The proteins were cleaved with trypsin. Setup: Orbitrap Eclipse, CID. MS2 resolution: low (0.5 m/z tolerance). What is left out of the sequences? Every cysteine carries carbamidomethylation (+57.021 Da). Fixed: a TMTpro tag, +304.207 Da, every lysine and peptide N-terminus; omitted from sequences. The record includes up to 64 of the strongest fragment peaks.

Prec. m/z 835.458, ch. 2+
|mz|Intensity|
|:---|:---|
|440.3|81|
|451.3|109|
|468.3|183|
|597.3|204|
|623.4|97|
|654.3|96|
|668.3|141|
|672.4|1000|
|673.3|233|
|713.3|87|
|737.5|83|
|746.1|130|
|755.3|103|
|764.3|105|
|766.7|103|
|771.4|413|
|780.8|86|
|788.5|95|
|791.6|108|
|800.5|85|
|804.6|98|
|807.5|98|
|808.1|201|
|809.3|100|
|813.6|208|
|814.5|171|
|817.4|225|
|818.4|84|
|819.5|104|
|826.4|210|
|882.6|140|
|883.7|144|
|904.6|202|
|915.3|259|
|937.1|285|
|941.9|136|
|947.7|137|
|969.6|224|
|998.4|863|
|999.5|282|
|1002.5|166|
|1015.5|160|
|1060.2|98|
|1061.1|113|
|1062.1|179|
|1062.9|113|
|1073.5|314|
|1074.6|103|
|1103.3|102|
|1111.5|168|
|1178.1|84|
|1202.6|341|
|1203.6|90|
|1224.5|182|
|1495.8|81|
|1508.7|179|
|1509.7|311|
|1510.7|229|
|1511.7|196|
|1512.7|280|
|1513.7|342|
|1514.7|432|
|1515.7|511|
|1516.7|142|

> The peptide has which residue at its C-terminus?
Arginine, R.

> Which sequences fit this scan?
YEASQDLLGTLR, 99%

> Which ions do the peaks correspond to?
* 672.4 = y6
* 1002.5 = y9
* 1073.5 = y10
* 1202.6 = y11
* 468.3 = b1
* 597.3 = b2
* 668.3 = b3
* 755.3 = b4
* 998.4 = b6
* 1111.5 = b7
* 1224.5 = b8
* 1495.8 = b11
* 440.3 = a1
* 826.4 = parent-H2O^2+
* 673.3 = y6 iso1
* 999.5 = b6 iso1
* 1074.6 = y10 iso1
* 1203.6 = y11 iso1